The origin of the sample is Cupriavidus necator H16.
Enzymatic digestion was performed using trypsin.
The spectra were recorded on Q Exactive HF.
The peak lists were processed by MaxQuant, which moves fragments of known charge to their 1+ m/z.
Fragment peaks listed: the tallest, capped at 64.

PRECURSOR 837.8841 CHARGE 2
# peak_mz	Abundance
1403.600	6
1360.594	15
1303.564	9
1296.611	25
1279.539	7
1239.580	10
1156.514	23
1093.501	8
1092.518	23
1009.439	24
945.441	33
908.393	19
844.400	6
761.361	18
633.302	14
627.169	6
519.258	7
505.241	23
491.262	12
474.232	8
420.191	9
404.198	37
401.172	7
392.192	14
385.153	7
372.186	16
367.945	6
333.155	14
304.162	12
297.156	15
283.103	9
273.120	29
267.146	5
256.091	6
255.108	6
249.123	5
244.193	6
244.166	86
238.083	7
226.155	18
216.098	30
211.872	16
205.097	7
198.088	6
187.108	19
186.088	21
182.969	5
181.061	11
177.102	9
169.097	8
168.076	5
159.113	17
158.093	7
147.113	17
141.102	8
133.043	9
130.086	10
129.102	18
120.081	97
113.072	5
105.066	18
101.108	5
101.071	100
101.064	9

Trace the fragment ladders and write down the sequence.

A neutral mass of 1673.754 Da follows from the precursor at m/z 837.8841 with charge 2+.

Beginning at water plus a proton (19.018), read the y ions from the C-terminus:
y1 147.113: +128.095 = K
y2 244.166: +97.053 = P
y3 404.198: +160.032 = C(+57.02)
y4 505.241: +101.043 = T
y5 633.302: +128.061 = Q
y6 761.361: +128.059 = Q
y7 908.393: +147.032 = M(+15.99)
y8 1009.439: +101.046 = T
y9 1156.514: +147.075 = F
y10 1303.564: +147.050 = F
y11 1360.594: +57.030 = G
Step from the last y ion to MH+: 314.17 = possibly K + W (order not shown)

b-ion series, N-terminus onward, starting at 1.007 (a proton):
b2 187.108: +186.101 = possibly S + V (order not shown)
b4 372.186: +185.078 = possibly A + N, or G + Q (order not shown)
b5 519.258: +147.072 = F

From b 187.108, y 1360.594 and the neutral mass: 128.07 = Q

Reading, N- to C-terminus: [gap 186.101]QGFFTM(+15.99)QQTC(+57.02)PK (unresolved stretches are given as masses).

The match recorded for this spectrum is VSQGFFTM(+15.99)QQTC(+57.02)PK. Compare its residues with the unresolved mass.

VS weighs 186.100, for the gap of 186.101.
Its calculated mass is 1673.754 Da, and the precursor gives 1673.754.

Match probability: 99%
Identified fragments: 147.113 -> y1, 244.166 -> y2, 404.198 -> y3, 505.241 -> y4, 633.302 -> y5, 761.361 -> y6, 908.393 -> y7, 1009.439 -> y8, 1156.514 -> y9, 1303.564 -> y10, 1360.594 -> y11, 187.108 -> b2, 372.186 -> b4, 519.258 -> b5, 129.102 -> y1-H2O, 130.086 -> y1-NH3, 226.155 -> y2-H2O, 844.400 -> y7-CH4SO, 945.441 -> y8-CH4SO, 1092.518 -> y9-CH4SO, 1239.580 -> y10-CH4SO, 1296.611 -> y11-CH4SO, 169.097 -> b2-H2O, 297.156 -> b3-H2O, 159.113 -> a2, 491.262 -> a5, 158.093 -> QG-CO internal, 177.102 -> GF-CO internal, 186.088 -> QG internal, 198.088 -> SQ-H2O internal, 205.097 -> GF internal, 216.098 -> SQ internal, 249.123 -> FT internal, 255.108 -> SQG-H2O internal, 273.120 -> SQG internal, 333.155 -> QGF internal, 101.071 -> Q immonium, 101.108 -> K immonium, 120.081 -> F immonium, 133.043 -> C(cam) immonium